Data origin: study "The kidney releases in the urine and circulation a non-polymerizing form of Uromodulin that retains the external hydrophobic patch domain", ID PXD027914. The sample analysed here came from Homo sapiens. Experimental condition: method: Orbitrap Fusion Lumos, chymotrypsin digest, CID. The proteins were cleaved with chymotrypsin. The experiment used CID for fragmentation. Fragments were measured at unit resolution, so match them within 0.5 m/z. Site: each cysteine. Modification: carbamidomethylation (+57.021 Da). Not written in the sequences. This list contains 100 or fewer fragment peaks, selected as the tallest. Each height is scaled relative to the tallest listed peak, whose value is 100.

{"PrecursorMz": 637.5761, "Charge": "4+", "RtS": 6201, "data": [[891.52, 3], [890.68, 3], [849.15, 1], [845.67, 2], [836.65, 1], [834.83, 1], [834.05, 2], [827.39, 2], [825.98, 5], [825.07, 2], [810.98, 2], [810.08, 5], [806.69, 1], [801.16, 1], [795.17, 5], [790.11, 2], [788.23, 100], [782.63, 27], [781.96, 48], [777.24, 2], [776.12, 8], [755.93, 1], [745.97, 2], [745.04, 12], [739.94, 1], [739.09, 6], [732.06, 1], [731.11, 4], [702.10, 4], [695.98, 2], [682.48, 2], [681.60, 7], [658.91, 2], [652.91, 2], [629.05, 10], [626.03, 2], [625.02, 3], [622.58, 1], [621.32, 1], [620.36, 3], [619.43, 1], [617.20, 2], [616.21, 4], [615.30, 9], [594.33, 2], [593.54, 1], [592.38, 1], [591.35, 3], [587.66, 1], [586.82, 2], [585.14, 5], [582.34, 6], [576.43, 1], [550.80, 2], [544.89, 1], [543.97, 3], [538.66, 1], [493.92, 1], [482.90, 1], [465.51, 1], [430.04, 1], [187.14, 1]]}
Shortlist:
#1 SVEEEQRAGTVIANVAKDAREAGF: 99%
Molecular formula: C107H175N33O39
Theoretical neutral mass: 2546.2725 Da
Matched intensity: 40%
Bonds covered: 7 of 23
From protein: Protocadherin-19 (PCDH19, Q8TAB3)
Position in protein: 28-51
Observed mass: 2546.275 Da
Interpreted peaks: 625.02 -> y12++; 681.60 -> y13++; 731.11 -> y14++; 745.04 -> y21+++; 776.12 -> b22+++; 788.23 -> y22+++; 810.08 -> y16++